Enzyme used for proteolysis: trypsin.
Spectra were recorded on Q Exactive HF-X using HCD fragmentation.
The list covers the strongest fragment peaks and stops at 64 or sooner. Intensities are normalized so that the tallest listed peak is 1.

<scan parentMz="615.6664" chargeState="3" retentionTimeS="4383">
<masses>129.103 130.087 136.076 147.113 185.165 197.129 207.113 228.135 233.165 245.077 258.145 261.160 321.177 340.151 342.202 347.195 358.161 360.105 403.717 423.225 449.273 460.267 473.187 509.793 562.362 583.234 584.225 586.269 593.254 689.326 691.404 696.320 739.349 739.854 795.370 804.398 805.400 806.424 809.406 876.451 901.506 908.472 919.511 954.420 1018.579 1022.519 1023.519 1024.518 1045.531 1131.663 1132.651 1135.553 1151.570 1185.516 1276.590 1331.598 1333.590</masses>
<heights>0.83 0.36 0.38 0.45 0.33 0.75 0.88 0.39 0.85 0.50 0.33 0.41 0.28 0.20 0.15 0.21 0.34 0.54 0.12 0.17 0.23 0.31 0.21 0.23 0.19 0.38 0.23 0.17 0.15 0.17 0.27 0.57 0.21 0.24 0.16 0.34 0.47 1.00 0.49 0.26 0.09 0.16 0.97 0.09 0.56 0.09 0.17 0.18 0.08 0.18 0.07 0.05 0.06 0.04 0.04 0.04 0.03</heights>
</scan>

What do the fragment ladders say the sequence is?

Given a precursor m/z of 615.6664 and a charge of 3+, the neutral mass equals 1843.977 Da.

From the C-terminus, the y series, with water plus one proton (19.018) as its origin:
y1 147.113: +128.095 = K
y3 321.177: +174.064 = a gap that fits A + C, or S + S (order open)
y4 449.273: +128.096 = K
y5 562.362: +113.089 = L/I
y6 691.404: +129.042 = E
y7 806.424: +115.020 = D
y8 919.511: +113.087 = L/I
y9 1018.579: +99.068 = V
y10 1131.663: +113.084 = L/I
Mass difference, last y ion to MH+: 713.32 = a gap, left open

Sequence with mass gaps: {713.32}LVLDELK{174.064}K. Leu and Ile weigh the same, so both are written L.

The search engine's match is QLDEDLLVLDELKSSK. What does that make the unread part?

Gap 713.32 -> QLDEDL (713.323)
Gap 174.064 -> SS (174.064)
Calculated mass 1843.978 Da; observed 1843.977 Da.

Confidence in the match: 0.99
Matched peaks: 129.103: y(1)-H2O | 130.087: y(1)-NH3 | 147.113: y(1) | 245.077: DE internal | 321.177: y(3) | 340.151: b(3)-NH3 | 342.202: DLL internal | 358.161: LDE internal | 360.105: DED internal | 403.717: y(7)²⁺ | 449.273: y(4) | 473.187: LDED internal | 509.793: y(9)²⁺ | 562.362: y(5) | 583.234: b(5)-H2O | 584.225: b(5)-NH3 | 691.404: y(6) | 696.320: b(6)-H2O | 806.424: y(7) | 809.406: b(7)-H2O | 901.506: y(8)-H2O | 908.472: b(8)-H2O | 919.511: y(8) | 1018.579: y(9) | 1131.663: y(10)